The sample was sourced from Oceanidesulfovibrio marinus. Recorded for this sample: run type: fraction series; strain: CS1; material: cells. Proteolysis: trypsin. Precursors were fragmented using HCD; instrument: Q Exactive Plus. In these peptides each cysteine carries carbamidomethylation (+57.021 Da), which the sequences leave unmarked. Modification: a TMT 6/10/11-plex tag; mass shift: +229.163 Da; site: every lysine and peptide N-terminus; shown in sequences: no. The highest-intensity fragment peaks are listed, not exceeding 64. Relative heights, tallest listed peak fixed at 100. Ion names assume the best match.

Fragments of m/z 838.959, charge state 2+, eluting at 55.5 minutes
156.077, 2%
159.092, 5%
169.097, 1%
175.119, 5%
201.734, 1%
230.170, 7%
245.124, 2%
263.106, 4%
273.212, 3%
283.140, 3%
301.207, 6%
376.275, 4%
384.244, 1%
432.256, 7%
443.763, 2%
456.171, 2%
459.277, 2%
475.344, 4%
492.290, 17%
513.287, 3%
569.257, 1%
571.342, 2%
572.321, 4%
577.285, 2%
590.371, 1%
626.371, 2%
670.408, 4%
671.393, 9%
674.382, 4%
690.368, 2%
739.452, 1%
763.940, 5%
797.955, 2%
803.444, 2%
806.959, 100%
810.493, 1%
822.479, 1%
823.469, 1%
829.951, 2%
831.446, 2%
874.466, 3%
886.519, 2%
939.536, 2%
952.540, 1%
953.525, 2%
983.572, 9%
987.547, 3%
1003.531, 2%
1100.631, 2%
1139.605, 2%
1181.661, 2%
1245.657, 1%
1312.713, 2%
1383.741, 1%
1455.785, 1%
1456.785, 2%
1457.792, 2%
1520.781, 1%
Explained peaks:
y1 175.119
y4 432.256
y6 674.382
y8 874.466
y9 987.547
y10 1100.631
b1 301.207
b3 577.285
b4 690.368
b7 1003.531
b9 1245.657
y2-NH3 245.124
y12-CH4SO 1312.713
b2-CH4SO 384.244
b3-CH4SO 513.287
b4-CH4SO 626.371
b5-CH4SO 739.452
b6-CH4SO 810.493
b7-CH4SO 939.536
b9-CH4SO 1181.661
a1 273.212
precursor-CH4SO++ 806.959
precursor-H2O++ 829.951
intact tag 230.170
Matches:
1. AM(ox)EIIAELEGLSR (99%)
Monoisotopic mass: 1675.9018 Da; Cleavages seen: 7 of 12; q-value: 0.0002; Source protein: Anthranilate synthase component I family protein (DQK91_05025, A0A6P1ZKA9); Location: 381-393; Taxon: Oceanidesulfovibrio marinus; Stretches of unproven order: M2-E3, A6-E7, L8-E9, G10-S12